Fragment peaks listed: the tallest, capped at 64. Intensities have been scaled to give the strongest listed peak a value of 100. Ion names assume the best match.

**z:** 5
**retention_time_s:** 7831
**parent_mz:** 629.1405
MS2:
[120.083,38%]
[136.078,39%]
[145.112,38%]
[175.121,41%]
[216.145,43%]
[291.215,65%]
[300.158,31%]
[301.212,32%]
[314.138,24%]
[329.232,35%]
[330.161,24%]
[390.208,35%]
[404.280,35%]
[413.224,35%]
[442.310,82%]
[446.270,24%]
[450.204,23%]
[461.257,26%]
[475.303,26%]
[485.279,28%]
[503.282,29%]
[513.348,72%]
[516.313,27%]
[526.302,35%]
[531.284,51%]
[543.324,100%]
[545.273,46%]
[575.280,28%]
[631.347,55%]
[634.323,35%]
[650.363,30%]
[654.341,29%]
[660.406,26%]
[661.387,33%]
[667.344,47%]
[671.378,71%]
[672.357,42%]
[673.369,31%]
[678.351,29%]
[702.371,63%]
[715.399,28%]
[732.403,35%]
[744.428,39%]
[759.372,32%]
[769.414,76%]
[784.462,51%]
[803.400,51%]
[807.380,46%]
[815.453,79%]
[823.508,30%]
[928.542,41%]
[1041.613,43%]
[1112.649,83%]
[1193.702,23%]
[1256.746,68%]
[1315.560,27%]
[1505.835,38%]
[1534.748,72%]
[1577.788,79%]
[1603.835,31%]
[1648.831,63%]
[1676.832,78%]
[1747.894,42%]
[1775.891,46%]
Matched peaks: 175.121 [y1 +R], 446.270 [y4 +IGT], 543.324 [y5 +P], 671.378 [y6 +Q], 784.462 [y7 +L], 301.212 [b1 +[+144.1021]-R], 545.273 [b3 +ED], 667.344 [b10(2+)], 1534.748 [b12 +SN], 803.400 [b13(2+) +A], 1676.832 [b14 +A], 1775.891 [b15 +V], 526.302 [y5-NH3], 654.341 [y6-NH3], 413.224 [b2-NH3], 759.372 [b12-NH3(2+)], 1648.831 [a14], 120.083 [immonium F]
Matches:
  [+144.1021]-REDGSLIRFDSNAAVLLNNQLQPIGTR (fairly confident)
Mods: an iTRAQ 4-plex tag on the N-terminus
Molecular formula: C132[13C]3H225N42[15N]O43
Calculated mass: 3140.6812 Da
Matched intensity: 32%
Bond coverage: 12 of 26
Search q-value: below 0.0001
Protein match: Large ribosomal subunit protein uL14 (rplN, B5ELY9)
Location: 71-97
Neutral mass: 3140.666 Da
Residues whose order the peaks leave open: E2-D3, G4-D10, S11-N12, L16-Q20, I24-T26

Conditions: Sample organism: Acidithiobacillus ferrooxidans ATCC 53993. Sample details: strain: ATCC 53993; material: cells; itraq mix: control (114), adapted to 100 mM CdSO4 (115), 60 min shock in 75 mM CdSO4 (116). For digestion, trypsin was used. For these measurements the instrument was TripleTOF 5600.